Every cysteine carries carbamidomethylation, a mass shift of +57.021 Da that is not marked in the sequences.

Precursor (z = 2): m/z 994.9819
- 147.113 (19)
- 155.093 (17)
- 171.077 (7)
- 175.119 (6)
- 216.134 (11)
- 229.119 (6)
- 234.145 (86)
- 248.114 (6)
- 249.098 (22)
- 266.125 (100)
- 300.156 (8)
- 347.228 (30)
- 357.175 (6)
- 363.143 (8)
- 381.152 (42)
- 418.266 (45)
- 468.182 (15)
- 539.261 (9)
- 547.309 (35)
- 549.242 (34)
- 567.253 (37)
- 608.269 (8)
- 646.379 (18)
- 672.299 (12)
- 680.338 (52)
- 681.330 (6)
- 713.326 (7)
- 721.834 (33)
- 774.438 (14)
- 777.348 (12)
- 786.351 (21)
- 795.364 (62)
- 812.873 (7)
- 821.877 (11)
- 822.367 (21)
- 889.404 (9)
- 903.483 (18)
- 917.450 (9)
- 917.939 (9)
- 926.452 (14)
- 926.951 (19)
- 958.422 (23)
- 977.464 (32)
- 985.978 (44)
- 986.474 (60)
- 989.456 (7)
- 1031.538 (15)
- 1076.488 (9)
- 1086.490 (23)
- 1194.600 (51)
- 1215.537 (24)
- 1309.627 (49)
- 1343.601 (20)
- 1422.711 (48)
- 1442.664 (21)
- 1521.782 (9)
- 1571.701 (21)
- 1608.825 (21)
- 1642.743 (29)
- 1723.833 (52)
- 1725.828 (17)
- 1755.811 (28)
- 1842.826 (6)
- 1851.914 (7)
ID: HQDSVLDYQEQVEAISK
Probability correct: 99%
Calculated mass: 1987.9487 Da; Mass error: +0.3 ppm; Matched intensity: 91%; Bonds covered: 16 of 16; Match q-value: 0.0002; Protein: Paramyosin (WBGene00113196, A0A2A6BN72); Organism: Pristionchus pacificus; Neutral mass: 1987.949 Da; Stretches of unproven order: none
Assigned peaks:
147.113 y1
216.134 y2-H2O
229.119 internal-LD
234.145 y2
248.114 b2-H2O
249.098 b2-NH3
266.125 b2
300.156 internal-VEA
347.228 y3
357.175 internal-EQV
363.143 b3-H2O
381.152 b3
418.266 y4
468.182 b4
539.261 a5
547.309 y5
549.242 b5-H2O
567.253 b5
608.269 b10++
646.379 y6
672.299 b11++
680.338 b6
713.326 b12-NH3++
721.834 b12++
774.438 y7
777.348 b7-H2O
786.351 b13++
795.364 b7
812.873 b14-H2O++
821.877 b14++
903.483 y8
917.450 y16-H2O++
917.939 y16-NH3++
926.452 y16++
926.951 y16++ iso1
958.422 b8
985.978 precursor-H2O++
986.474 precursor-NH3++
1031.538 y9
1086.490 b9
1194.600 y10
1215.537 b10
1309.627 y11
1343.601 b11
1422.711 y12
1442.664 b12
1521.782 y13
1571.701 b13
1608.825 y14
1642.743 b14
1723.833 y15
1755.811 b15
1851.914 y16

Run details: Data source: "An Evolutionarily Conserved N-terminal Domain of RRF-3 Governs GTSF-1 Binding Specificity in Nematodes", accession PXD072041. Species in the dataset: Caenorhabditis briggsae and Pristionchus pacificus. Experimental condition: material: whole animals (gravid adults); genotype: wild type; treatment: IgG control (rabbit IgG); time: adult; extract: immunoprecipitation. Digestion: trypsin. Run on Q Exactive Plus, fragmented with HCD.